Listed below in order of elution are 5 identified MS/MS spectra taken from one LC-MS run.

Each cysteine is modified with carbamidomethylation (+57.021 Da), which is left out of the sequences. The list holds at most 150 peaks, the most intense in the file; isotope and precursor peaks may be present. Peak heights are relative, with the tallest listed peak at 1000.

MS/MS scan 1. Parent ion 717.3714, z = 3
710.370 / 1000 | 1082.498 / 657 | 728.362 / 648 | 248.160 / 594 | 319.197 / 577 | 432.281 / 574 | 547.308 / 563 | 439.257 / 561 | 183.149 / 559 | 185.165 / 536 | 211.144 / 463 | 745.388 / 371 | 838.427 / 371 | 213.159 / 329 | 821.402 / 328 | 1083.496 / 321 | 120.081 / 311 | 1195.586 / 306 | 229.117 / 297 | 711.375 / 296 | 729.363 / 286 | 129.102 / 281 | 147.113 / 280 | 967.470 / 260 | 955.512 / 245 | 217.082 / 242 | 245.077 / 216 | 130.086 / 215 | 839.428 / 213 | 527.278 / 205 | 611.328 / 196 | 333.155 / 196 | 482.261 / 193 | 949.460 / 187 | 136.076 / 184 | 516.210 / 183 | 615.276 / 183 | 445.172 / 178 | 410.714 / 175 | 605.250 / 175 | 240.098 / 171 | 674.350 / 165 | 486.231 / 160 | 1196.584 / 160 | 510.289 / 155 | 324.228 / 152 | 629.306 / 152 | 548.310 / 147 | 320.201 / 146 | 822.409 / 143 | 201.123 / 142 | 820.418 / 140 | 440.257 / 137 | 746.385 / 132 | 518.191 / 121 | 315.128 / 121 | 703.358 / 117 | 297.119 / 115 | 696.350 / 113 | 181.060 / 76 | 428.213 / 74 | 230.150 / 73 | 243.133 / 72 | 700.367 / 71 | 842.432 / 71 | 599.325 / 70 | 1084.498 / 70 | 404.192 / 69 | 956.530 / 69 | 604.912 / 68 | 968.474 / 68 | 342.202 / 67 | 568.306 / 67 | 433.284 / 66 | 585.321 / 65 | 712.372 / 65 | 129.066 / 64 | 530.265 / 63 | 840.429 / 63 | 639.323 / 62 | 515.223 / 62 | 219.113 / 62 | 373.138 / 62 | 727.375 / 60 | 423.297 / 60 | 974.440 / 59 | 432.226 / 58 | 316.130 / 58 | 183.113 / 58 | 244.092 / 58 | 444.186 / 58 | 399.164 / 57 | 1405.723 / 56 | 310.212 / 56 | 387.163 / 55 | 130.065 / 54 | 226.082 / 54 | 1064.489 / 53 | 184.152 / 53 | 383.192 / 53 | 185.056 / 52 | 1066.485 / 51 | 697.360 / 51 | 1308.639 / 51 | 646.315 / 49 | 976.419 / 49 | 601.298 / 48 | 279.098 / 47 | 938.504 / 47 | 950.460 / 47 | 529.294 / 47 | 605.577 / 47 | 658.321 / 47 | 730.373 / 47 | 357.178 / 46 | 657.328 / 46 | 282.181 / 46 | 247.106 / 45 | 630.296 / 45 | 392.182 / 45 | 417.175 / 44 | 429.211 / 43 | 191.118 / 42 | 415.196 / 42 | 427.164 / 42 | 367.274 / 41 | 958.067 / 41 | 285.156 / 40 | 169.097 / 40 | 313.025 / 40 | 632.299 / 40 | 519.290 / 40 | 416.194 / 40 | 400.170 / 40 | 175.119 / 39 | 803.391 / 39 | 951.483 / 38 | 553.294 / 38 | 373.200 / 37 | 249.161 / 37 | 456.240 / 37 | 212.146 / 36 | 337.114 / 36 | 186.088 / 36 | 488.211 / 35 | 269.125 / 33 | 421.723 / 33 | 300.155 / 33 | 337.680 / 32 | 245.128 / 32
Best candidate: VLENAFAPLLDEQYDLATK - near certain, 99%
Modifications: none
Formula: C98H152N22O32
Theoretical neutral mass: 2149.0943 Da
Matched intensity: 77%
Bond coverage: 17 of 18
Ions assigned: 120.081 is immonium F; 129.102 is y1-H2O; 130.086 is y1-NH3; 136.076 is immonium Y; 147.113 is y1; 169.097 is AP internal; 183.149 is PL-CO internal; 184.152 is PL-CO internal M+1; 185.165 is a2; 186.088 is NA internal; 191.118 is AF-CO internal; 201.123 is LD-CO internal; 211.144 is PL internal; 212.146 is PL internal M+1; 213.159 is b2; 217.082 is DE-CO internal; 219.113 is AF internal; 226.082 is EN-H2O internal; 229.117 is LD internal; 230.150 is y2-H2O; 243.133 is LE internal; 244.092 is EN internal; 245.077 is DE internal; 248.160 is y2; 249.161 is y2 M+1; 279.098 is YD internal; 282.181 is APL internal; 297.119 is ENA-H2O internal; 300.155 is DLA internal; 315.128 is ENA internal; 316.130 is ENA internal M+1; 319.197 is y3; 320.201 is y3 M+1; 324.228 is PLL internal; 333.155 is NAF internal; 342.202 is b3; 357.178 is LEN internal; 392.182 is YDL internal; 404.192 is NAFA internal; 410.714 is y7-H2O++; 428.213 is LENA internal; 432.281 is y4; 433.284 is y4 M+1; 439.257 is PLLD internal; 440.257 is PLLD internal M+1; 456.240 is b4; 527.278 is b5; 529.294 is y5-H2O; 547.308 is y5; 548.310 is y5 M+1; 657.328 is b6-NH3; 674.350 is b6; 696.350 is PLLDEQ internal; 697.360 is PLLDEQ internal M+1; 703.358 is y12++; 710.370 is y6; 711.375 is y6 M+1; 727.375 is b7-H2O; 728.362 is b7-NH3; 729.363 is b7-NH3 M+1; 745.388 is b7; 746.385 is b7 M+1; 820.418 is y7-H2O; 821.402 is y7-NH3; 822.409 is y7-NH3 M+1; 838.427 is y7; 839.428 is y7 M+1; 840.429 is y7 M+2; 842.432 is b8; 938.504 is b9-NH3; 949.460 is y8-H2O; 950.460 is y8-H2O M+1; 967.470 is y8; 968.474 is y8 M+1; 1064.489 is y9-H2O; 1082.498 is y9; 1083.496 is y9 M+1; 1084.498 is y9 M+2; 1195.586 is y10; 1196.584 is y10 M+1; 1405.723 is y12

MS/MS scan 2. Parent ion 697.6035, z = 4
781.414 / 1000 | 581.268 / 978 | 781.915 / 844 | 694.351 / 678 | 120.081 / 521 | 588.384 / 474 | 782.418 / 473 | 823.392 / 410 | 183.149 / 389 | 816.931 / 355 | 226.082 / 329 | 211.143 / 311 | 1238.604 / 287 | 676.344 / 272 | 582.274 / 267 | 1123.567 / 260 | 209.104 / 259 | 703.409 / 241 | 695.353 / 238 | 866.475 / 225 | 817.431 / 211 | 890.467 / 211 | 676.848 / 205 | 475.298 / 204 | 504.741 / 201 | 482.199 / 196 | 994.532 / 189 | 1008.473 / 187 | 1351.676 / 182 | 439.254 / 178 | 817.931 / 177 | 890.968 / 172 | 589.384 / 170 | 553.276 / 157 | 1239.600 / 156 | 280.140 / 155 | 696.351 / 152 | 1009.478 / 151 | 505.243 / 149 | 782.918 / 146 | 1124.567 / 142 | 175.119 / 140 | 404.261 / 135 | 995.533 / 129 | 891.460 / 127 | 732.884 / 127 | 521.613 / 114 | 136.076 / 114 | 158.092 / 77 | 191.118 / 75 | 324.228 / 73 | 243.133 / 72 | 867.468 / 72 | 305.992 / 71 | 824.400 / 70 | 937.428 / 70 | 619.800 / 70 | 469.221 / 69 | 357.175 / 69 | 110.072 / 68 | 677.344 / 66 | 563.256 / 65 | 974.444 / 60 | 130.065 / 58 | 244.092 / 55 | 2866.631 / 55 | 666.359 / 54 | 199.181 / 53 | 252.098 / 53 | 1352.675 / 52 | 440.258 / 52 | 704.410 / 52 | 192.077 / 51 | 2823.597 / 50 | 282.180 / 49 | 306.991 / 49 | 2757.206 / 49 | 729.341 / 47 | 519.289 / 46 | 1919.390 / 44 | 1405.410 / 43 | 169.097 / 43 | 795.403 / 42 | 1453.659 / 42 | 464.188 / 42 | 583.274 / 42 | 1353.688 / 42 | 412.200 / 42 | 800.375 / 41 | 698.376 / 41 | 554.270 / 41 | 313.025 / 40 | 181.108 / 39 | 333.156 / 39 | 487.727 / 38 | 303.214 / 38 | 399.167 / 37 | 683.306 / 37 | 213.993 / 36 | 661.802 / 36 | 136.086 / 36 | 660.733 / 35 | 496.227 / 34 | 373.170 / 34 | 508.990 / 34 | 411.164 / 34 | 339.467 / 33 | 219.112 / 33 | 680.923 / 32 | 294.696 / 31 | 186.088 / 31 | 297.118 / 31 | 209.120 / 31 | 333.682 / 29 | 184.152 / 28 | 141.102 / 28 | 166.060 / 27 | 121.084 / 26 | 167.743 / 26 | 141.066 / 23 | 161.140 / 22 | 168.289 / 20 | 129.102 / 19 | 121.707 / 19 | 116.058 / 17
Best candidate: AHASDVLENAFAPLLDEQYDLATKR - near certain, 99%
Modifications: none
Formula: C123H191N33O41
Theoretical neutral mass: 2786.3875 Da
Matched intensity: 89%
Bond coverage: 22 of 24
Ions assigned: 110.072 is immonium H; 120.081 is immonium F; 121.084 is immonium F M+1; 136.076 is immonium Y; 141.102 is AP-CO internal; 158.092 is y1-NH3; 169.097 is AP internal; 175.119 is y1; 181.108 is a2; 183.149 is PL-CO internal; 184.152 is PL-CO internal M+1; 186.088 is NA internal; 191.118 is AF-CO internal; 209.104 is b2; 211.143 is PL internal; 219.112 is AF internal; 226.082 is EN-H2O internal; 243.133 is LE internal; 244.092 is EN internal; 280.140 is b3; 282.180 is APL internal; 294.696 is y5++; 303.214 is y2; 324.228 is PLL internal; 333.156 is NAF internal; 357.175 is LEN internal; 373.170 is ASDV internal; 404.261 is y3; 411.164 is HASD internal; 412.200 is b8++; 439.254 is PLLD internal; 440.258 is PLLD internal M+1; 464.188 is b5-H2O; 469.221 is b9++; 475.298 is y4; 482.199 is b5; 496.227 is b10-NH3++; 504.741 is b10++; 505.243 is b10++ M+1; 553.276 is a6; 563.256 is b6-H2O; 581.268 is b6; 582.274 is b6 M+1; 583.274 is b6 M+2; 588.384 is y5; 589.384 is y5 M+1; 619.800 is y10++; 666.359 is a7; 676.344 is y11++; 676.848 is y11++ M+1; 694.351 is b7; 695.353 is b7 M+1; 696.351 is PLLDEQ internal; 703.409 is y6; 704.410 is y6 M+1; 732.884 is y12++; 781.414 is y13++; 781.915 is y13++ M+1; 782.418 is y13++ M+2; 782.918 is y13++ M+3; 795.403 is a8; 816.931 is y14++; 817.431 is y14++ M+1; 817.931 is y14++ M+2; 823.392 is b8; 824.400 is b8 M+1; 866.475 is y7; 890.467 is y15++; 890.968 is y15++ M+1; 937.428 is b9; 994.532 is y8; 995.533 is y8 M+1; 1008.473 is b10; 1009.478 is b10 M+1; 1123.567 is y9; 1124.567 is y9 M+1; 1238.604 is y10; 1239.600 is y10 M+1; 1351.676 is y11; 1352.675 is y11 M+1; 1353.688 is y11 M+2

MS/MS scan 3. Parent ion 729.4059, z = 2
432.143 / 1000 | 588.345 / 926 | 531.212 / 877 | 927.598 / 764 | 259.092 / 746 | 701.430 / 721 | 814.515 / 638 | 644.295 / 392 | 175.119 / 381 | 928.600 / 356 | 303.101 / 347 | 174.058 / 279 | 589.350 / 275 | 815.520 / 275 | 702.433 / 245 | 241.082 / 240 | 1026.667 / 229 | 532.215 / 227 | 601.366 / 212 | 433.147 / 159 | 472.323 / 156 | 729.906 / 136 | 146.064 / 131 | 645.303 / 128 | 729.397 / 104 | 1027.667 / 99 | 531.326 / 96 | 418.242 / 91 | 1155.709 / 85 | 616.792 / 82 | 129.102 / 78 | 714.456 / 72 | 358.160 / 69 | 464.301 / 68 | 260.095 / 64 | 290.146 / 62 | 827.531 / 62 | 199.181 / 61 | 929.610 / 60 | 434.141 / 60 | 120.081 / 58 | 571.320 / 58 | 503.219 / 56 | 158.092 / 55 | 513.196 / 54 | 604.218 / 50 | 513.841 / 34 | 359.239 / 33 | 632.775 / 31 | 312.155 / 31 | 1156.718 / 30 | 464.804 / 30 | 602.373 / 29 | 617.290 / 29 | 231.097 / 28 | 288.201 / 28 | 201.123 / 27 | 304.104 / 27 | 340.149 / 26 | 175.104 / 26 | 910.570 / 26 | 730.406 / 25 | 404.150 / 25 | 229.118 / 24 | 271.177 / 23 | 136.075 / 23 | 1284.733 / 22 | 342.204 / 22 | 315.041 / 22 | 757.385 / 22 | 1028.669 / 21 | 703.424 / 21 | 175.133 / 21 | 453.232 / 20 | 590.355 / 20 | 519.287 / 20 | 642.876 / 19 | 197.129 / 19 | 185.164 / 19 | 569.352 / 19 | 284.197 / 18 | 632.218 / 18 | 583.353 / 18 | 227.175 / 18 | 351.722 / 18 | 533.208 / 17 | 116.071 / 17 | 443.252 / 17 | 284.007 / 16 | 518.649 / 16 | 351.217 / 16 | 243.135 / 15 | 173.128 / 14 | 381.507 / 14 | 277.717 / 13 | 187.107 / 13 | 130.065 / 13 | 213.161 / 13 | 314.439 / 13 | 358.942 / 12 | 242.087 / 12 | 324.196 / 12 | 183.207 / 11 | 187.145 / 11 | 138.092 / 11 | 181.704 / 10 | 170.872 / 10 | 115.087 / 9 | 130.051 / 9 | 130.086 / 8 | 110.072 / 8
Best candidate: (+42.01)-MEEVLLLGLKDR - near certain, 99%
Modifications: acetylation on the N-terminus
Formula: C64H112N16O20S
Theoretical neutral mass: 1456.7960 Da
Matched intensity: 85%
Bond coverage: 11 of 11
Ions assigned: 146.064 is a1; 158.092 is y1-NH3; 174.058 is b1; 175.119 is y1; 185.164 is VL-CO internal; 199.181 is LL-CO internal; 201.123 is EV-CO internal; 213.161 is VL internal; 227.175 is LL internal; 229.118 is EV internal; 231.097 is EE-CO internal; 241.082 is EE-H2O internal; 242.087 is EE-H2O internal M+1; 259.092 is EE internal; 260.095 is EE internal M+1; 284.197 is LLG internal; 290.146 is y2; 303.101 is b2; 304.104 is b2 M+1; 340.149 is EEV-H2O internal; 342.204 is EVL internal; 351.217 is y6++; 358.160 is EEV internal; 404.150 is a3; 418.242 is y3; 432.143 is b3; 433.147 is b3 M+1; 464.301 is y8++; 464.804 is y8++ M+1; 503.219 is a4; 513.196 is b4-H2O; 513.841 is y9++; 531.212 is b4; 531.326 is y4; 532.215 is b4 M+1; 569.352 is y10-H2O++; 571.320 is y5-NH3; 588.345 is y5; 589.350 is y5 M+1; 590.355 is y5 M+2; 642.876 is y11++; 644.295 is b5; 645.303 is b5 M+1; 701.430 is y6; 702.433 is y6 M+1; 757.385 is b6; 814.515 is y7; 815.520 is y7 M+1; 910.570 is y8-NH3; 927.598 is y8; 928.600 is y8 M+1; 929.610 is y8 M+2; 1026.667 is y9; 1027.667 is y9 M+1; 1028.669 is y9 M+2; 1155.709 is y10; 1156.718 is y10 M+1

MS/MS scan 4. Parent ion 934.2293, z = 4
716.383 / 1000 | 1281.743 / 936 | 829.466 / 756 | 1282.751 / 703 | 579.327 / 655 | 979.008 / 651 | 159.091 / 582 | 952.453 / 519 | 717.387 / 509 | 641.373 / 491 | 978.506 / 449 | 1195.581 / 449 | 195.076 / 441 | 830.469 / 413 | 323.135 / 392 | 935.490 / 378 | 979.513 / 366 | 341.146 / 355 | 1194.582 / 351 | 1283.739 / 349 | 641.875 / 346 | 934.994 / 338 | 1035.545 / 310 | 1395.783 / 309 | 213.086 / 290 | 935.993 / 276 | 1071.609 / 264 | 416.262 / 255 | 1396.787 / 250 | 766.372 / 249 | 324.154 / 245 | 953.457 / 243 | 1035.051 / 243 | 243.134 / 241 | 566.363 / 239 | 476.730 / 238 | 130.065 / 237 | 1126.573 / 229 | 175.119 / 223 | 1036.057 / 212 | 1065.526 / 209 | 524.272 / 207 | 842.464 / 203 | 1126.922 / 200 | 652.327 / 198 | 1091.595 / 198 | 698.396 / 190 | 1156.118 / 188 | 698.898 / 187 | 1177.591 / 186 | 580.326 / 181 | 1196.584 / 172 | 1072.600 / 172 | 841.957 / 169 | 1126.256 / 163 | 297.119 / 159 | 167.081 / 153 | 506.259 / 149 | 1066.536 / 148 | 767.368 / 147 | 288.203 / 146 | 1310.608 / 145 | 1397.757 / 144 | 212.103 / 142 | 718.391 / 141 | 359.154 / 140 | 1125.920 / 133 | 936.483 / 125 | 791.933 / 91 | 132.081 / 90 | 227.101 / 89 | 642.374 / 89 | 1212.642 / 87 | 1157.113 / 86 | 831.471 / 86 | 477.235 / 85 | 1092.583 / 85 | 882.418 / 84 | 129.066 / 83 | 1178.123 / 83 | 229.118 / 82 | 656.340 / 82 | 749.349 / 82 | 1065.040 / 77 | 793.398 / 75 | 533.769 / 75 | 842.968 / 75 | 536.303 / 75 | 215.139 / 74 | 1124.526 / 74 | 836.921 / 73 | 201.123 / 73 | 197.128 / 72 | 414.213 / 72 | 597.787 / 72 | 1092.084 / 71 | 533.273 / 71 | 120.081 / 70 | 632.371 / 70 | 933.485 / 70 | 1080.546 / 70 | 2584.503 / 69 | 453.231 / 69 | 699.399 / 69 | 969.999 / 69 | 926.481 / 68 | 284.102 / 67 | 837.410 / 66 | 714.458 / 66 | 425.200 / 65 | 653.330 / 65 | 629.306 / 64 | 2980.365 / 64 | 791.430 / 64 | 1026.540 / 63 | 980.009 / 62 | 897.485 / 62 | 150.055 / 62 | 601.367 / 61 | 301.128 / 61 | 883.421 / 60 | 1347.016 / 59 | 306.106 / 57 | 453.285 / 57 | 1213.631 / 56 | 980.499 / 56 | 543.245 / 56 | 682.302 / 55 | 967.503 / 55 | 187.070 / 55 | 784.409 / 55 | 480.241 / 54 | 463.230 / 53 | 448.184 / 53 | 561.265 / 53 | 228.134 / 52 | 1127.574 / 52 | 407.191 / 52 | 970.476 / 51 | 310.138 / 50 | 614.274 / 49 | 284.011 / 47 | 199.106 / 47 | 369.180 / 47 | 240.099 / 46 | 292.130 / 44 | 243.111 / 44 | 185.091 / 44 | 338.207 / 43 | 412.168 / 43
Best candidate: ETQPPETVQNWIELLSGETWNPLKLHYQLRN - very likely, 90%
Modifications: none
Formula: C169H257N45O51
Theoretical neutral mass: 3732.8900 Da
Matched intensity: 39%
Bond coverage: 14 of 30
Ions assigned: 159.091 is immonium W; 213.086 is b2-H2O; 324.154 is PPE internal; 341.146 is b3-H2O; 359.154 is b3; 414.213 is NWI internal; 425.200 is PPET internal; 524.272 is PPETV internal; 536.303 is y8++; 641.373 is y10++; 641.875 is y10++ M+1; 642.374 is y10++ M+2; 652.327 is PPETVQ internal; 653.330 is PPETVQ internal M+1; 682.302 is b6; 698.396 is y11++; 698.898 is y11++ M+1; 699.399 is y11++ M+2; 791.430 is y12++; 791.933 is y12++ M+1; 841.957 is y13++; 842.464 is y13++ M+1; 842.968 is y13++ M+2; 882.418 is b8; 883.421 is b8 M+1; 897.485 is y14-H2O++; 926.481 is y7-NH3; 969.999 is y16-NH3++; 978.506 is y16++; 979.008 is y16++ M+1; 979.513 is y16++ M+2; 980.009 is y16++ M+3; 1026.540 is y17-NH3++; 1035.051 is y17++; 1035.545 is y17++ M+1; 1071.609 is y8; 1091.595 is y18++; 1124.526 is b10; 1125.920 is y28+++; 1126.256 is y28+++ M+1; 1156.118 is y19++; 1212.642 is y20++; 1281.743 is y10; 1282.751 is y10 M+1; 1310.608 is b11; 1395.783 is y11; 1396.787 is y11 M+1

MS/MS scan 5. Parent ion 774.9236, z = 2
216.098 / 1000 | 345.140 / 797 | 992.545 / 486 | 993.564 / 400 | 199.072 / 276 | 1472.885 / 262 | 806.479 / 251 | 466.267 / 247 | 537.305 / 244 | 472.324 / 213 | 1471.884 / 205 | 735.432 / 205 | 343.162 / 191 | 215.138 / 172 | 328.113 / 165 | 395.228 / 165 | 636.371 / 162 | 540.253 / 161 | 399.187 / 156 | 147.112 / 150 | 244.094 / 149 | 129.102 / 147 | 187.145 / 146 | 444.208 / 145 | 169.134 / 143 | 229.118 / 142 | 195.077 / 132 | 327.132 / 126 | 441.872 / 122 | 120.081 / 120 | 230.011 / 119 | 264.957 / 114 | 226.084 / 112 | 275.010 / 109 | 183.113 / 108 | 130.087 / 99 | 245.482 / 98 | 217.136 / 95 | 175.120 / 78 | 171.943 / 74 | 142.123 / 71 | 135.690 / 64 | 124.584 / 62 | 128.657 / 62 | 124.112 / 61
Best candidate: TNEVLWAVVAAFTK - near certain, 99%
Modifications: none
Formula: C73H113N17O20
Theoretical neutral mass: 1547.8348 Da
Matched intensity: 57%
Bond coverage: 10 of 13
Ions assigned: 120.081 is immonium F; 129.102 is y1-H2O; 130.087 is y1-NH3; 147.112 is y1; 199.072 is b2-NH3; 216.098 is b2; 226.084 is NE-H2O internal; 229.118 is EV internal; 244.094 is NE internal; 327.132 is b3-H2O; 328.113 is b3-NH3; 343.162 is NEV internal; 345.140 is b3; 395.228 is y3; 444.208 is b4; 466.267 is y4; 537.305 is y5; 636.371 is y6; 735.432 is y7; 806.479 is y8

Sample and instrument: This sample is of Homo sapiens origin. The spectra were recorded with HCD fragmentation.